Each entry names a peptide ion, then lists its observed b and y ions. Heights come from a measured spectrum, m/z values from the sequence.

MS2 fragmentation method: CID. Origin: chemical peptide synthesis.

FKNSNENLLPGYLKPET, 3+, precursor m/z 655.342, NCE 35
276.171	30 <b2>
346.161	40 <y3>
452.742	999 <y8++>
474.256	90 <y4>
509.284	90 <y9++>
530.775	470 <b9++>
579.301	20 <b10++>
587.340	50 <y5>
591.289	10 <b5>
607.812	20 <b11++>
689.344	20 <b12++>
720.331	20 <b6>
745.886	50 <b13++>
750.403	50 <y6>
807.425	60 <y7>
809.933	120 <b14++>
904.477	859 <y8>
908.976	10 <y16++>
922.981	60 <b16++>
947.458	80 <b8>
1017.562	10 <y9>
1060.542	490 <b9>

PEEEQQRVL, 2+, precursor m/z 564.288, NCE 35
227.103	250 <b2>
231.170	30 <y2>
356.145	160 <b3>
387.271	210 <y3>
449.207	709 <b7++>
485.188	629 <b4>
498.741	999 <b8++>
515.330	220 <y4>
613.246	70 <b5>
643.389	270 <y5>
741.305	50 <b6>
772.431	240 <y6>
897.406	50 <b7>
901.474	559 <y7>
996.474	10 <b8>
1030.516	120 <y8>

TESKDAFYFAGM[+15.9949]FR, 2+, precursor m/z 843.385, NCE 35
318.130	34 <b3>
322.187	34 <y2>
446.225	52 <b4>
469.223	34 <y3>
526.244	207 <y4>
561.251	172 <b5>
597.281	224 <y5>
632.289	138 <b6>
684.824	138 <y11++>
728.340	999 <y12++>
744.350	396 <y6>
779.357	241 <b7>
792.861	34 <y13++>
907.413	586 <y7>
942.420	190 <b8>
1054.481	482 <y8>
1089.489	103 <b9>
1125.519	310 <y9>
1160.526	155 <b10>
1217.547	34 <b11>
1240.546	448 <y10>
1364.583	34 <b12>
1368.641	17 <y11>
1455.673	34 <y12>
1511.651	17 <b13>

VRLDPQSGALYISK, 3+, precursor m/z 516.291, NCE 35
234.145	140 <y2>
256.177	20 <b2>
291.174	40 <b5++>
312.192	40 <y5++>
347.229	150 <y3>
355.203	889 <b6++>
369.261	20 <b3>
376.221	70 <y7++>
398.719	999 <b7++>
419.737	509 <y8++>
427.230	290 <b8++>
462.749	759 <b9++>
483.766	10 <y9++>
484.288	719 <b4>
510.292	390 <y4>
532.293	370 <y10++>
581.341	30 <b5>
600.822	140 <b11++>
623.376	370 <y5>
646.348	20 <y12++>
657.364	190 <b12++>
694.413	280 <y6>
700.880	250 <b13++>
709.399	260 <b6>
751.435	659 <y7>
796.431	40 <b7>
838.467	589 <y8>
853.453	20 <b8>
924.490	70 <b9>